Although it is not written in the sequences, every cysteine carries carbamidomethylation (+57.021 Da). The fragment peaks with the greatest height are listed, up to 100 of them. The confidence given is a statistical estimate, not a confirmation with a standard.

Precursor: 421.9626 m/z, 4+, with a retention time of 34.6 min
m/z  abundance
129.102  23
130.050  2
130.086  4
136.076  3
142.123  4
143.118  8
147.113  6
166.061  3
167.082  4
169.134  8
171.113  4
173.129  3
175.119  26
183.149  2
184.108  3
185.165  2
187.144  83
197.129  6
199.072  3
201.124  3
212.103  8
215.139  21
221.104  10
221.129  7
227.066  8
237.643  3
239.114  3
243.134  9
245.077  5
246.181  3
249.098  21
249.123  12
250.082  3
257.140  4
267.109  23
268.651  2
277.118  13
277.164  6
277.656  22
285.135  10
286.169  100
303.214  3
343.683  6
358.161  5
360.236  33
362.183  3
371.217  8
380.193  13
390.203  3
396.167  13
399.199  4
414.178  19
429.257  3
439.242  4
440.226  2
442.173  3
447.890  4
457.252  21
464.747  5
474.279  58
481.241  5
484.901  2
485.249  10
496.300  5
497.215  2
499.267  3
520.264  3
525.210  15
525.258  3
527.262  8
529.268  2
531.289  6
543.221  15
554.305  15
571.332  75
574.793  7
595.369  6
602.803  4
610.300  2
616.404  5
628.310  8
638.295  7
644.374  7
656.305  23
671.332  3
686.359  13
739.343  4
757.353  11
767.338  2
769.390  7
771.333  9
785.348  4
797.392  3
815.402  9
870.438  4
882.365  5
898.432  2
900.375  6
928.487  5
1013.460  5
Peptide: TLEHFELEDPNGKR (prob. 0.99)
Chemical formula: C73H113N21O25
Monoisotopic mass: 1683.8216 Da
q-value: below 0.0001
From protein: Peroxiredoxin-like protein (SMUL_1923, A0AA86DYF0)
Organism: Sulfurospirillum multivorans
Stretches of unproven order: T1-L2
Peak annotations: {"y1": 175.119, "PN-CO internal": 184.108, "a2": 187.144, "b2-H2O": 197.129, "PN internal": 212.103, "b2": 215.139, "ED-H2O internal": 227.066, "y4++": 237.643, "EH-CO internal": 239.114, "LE internal": 243.134, "ED internal": 245.077, "EH-H2O internal": 249.098, "FE-CO internal": 249.123, "HF-CO internal": 257.140, "EH internal": 267.109, "FE internal": 277.118, "y5-NH3++": 277.656, "HF internal": 285.135, "y5++": 286.169, "y2": 303.214, "y6++": 343.683, "LED internal": 358.161, "y3": 360.236, "LEH-H2O internal": 362.183, "LEH internal": 380.193, "FEL internal": 390.203, "EHF-H2O internal": 396.167, "y7-H2O++": 399.199, "EHF internal": 414.178, "y11+++": 447.890, "y4-NH3": 457.252, "y8++": 464.747, "y4": 474.279, "b4": 481.241, "y9-H2O++": 520.264, "LEHF internal": 527.262, "y9++": 529.268, "EHFE internal": 543.221, "y5-NH3": 554.305, "y5": 571.332, "y10++": 602.803, "b5-H2O": 610.300, "b5": 628.310, "y11++": 671.332, "y6": 686.359, "b6-H2O": 739.343, "b6": 757.353, "y7-H2O": 797.392, "y7": 815.402, "b7": 870.438, "y8": 928.487}

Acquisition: The study covers Sulfurospirillum multivorans and Sulfurospirillum cavolei NBRC 109482. Proteomics of Sulfurospirillum multivorans and Sulfurospirillum cavolei to study fermentative hydrogen production. Cells were grown on pyruvate alone (fermentation) or pyruvate with fumarate as electron acceptor (respiration), and their proteomes were compared to identify the hydrogenase and enzymes involved in fermentation. Sample details: material: cells; extract: crude extract, short SDS gel cleanup. For digestion, trypsin was used. Acquisition: HCD on Orbitrap Fusion.